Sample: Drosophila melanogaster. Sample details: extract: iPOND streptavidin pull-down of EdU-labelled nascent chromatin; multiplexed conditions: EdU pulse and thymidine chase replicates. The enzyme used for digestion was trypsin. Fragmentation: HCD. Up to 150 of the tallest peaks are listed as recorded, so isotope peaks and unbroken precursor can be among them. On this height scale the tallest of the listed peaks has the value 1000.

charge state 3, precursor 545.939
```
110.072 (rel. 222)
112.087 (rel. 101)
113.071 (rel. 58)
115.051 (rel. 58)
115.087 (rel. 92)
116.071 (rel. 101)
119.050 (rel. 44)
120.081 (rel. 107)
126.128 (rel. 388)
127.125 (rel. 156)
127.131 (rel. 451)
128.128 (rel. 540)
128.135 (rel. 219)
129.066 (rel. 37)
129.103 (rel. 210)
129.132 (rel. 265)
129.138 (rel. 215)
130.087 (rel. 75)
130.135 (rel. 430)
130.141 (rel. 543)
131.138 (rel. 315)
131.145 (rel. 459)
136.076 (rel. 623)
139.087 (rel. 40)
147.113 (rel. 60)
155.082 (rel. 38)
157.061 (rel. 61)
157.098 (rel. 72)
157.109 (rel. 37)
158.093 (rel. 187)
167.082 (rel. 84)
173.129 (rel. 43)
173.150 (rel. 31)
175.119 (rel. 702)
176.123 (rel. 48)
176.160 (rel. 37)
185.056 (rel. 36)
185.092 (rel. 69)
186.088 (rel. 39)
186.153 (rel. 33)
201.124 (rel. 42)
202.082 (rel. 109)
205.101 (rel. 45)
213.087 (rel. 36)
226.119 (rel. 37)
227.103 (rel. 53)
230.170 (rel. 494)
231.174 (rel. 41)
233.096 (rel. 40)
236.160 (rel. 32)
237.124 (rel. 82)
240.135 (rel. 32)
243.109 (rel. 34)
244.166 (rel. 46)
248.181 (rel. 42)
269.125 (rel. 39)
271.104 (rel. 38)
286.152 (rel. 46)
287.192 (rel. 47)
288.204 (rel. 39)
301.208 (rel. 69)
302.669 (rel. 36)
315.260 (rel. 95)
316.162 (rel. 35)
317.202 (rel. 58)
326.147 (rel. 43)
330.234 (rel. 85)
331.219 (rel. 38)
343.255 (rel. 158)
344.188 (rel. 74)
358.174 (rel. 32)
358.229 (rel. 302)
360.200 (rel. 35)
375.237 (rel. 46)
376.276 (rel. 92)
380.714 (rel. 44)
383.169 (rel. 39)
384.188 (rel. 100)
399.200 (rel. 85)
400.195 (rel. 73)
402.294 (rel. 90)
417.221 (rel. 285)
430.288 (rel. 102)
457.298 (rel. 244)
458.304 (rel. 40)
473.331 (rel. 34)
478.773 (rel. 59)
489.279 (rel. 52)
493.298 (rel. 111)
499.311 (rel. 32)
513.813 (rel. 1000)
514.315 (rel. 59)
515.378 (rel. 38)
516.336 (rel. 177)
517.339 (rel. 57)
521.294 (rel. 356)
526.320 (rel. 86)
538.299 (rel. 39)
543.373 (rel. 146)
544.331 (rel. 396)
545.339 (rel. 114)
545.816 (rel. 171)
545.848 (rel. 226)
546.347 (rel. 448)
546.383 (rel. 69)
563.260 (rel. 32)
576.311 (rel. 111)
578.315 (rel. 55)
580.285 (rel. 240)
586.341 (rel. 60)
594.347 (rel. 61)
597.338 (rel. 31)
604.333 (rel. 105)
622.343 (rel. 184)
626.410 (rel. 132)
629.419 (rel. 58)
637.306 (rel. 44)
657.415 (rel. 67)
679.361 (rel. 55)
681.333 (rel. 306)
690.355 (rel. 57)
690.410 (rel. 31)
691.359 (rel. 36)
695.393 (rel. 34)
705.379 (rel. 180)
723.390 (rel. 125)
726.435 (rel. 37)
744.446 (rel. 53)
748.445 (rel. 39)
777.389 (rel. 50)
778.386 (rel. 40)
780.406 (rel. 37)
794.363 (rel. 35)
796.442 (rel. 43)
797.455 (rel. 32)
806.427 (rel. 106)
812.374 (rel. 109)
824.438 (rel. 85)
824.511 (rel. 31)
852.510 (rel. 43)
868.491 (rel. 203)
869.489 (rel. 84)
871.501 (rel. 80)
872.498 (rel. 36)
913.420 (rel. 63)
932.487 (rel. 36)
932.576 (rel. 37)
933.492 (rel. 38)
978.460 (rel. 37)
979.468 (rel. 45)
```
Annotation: 112.087 immonium R-17, 126.128 reporter, 127.125 reporter, 127.131 reporter, 128.128 reporter, 128.135 reporter, 129.132 reporter, 129.138 reporter, 130.135 reporter, 130.141 reporter, 131.138 reporter, 131.145 reporter, 136.076 immonium Y, 157.109 y1-18, 158.093 y1-17, 175.119 y1, 176.123 y1 isotope, 230.170 cleaved tag, 231.174 cleaved tag isotope, 243.109 int(GGQ), 286.152 y2-17, 287.192 b1, 330.234 a2, 358.229 b2, 360.200 y3, 400.195 y4-17, 417.221 y4, 493.298 a3, 521.294 b3, 563.260 y5-17, 580.285 y5, 594.347 a4, 604.333 b4-18, 622.343 b4, 681.333 y6, 695.393 a5, 705.379 b5-18, 723.390 b5, 794.363 y7-18, 796.442 a6, 806.427 b6-18, 812.374 y7, 824.438 b6, 913.420 y8
Rank 1: (+229.16)-GAYTTTMTYGGQR, near certain
Formula: C67[13C]4H111N18[15N]O23S | Calculated monoisotopic mass: 1634.7925 Da | Explained intensity: 51% | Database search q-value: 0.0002 | Source protein: Filamin-A (cher, Q9VEN1) | Neutral mass: 1634.795 Da